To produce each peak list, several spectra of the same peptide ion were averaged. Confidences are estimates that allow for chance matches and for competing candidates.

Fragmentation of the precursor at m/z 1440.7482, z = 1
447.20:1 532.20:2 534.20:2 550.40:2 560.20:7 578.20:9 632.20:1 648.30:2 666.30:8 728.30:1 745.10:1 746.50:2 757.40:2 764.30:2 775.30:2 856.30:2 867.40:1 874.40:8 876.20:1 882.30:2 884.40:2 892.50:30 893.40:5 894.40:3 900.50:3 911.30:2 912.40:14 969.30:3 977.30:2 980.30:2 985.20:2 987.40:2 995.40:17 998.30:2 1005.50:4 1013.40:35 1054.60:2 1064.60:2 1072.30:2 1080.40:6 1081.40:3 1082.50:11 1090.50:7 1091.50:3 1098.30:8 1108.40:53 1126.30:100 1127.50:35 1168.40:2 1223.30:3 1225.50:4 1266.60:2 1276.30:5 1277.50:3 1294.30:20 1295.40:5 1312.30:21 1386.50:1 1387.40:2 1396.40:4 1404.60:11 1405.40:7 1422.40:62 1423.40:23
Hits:
- GASGYLPEHTLPAK - firm, 99%
PTMs: none
Chemical formula: C65H101N17O20
Matched intensity: 54%
Bond coverage: 6 of 13
Source protein: Glycerophosphodiester phosphodiesterase, periplasmic (glpQ, P09394)
Taxon: Escherichia coli
What each peak is: 666.30 -> y6, 874.40 -> y8-H2O, 892.50 -> y8, 893.40 -> y8 isotope, 912.40 -> b9, 995.40 -> b10-H2O, 1005.50 -> y9, 1013.40 -> b10, 1098.30 -> a11, 1108.40 -> b11-H2O, 1126.30 -> b11, 1127.50 -> b11 isotope

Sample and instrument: The specimen is from Escherichia coli. Fragmented by CID. Fragments were measured at unit resolution, so match them within 0.5 m/z.